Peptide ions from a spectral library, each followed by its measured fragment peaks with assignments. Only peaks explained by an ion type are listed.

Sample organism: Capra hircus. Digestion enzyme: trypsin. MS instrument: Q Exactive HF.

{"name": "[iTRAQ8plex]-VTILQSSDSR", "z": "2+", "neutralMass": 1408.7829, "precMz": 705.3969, "data": [[101.07, 8, "imm(Q)"], [112.09, 8, "imm(R-NH3)"], [158.09, 12, "y1-NH3"], [175.12, 51, "y1"], [245.13, 7, "y2-NH3"], [262.15, 100, "y2"], [305.21, 16, "tag ion"], [404.28, 46, "b1"], [464.22, 5, "y4"], [487.31, 7, "b2-H2O"], [505.33, 12, "b2"], [551.24, 7, "y5"], [600.39, 5, "b3-H2O"], [618.41, 12, "b3"], [679.29, 6, "y6"], [792.39, 14, "y7"], [905.48, 12, "y8"], [1006.52, 47, "y9"]]}
Confidence: 99%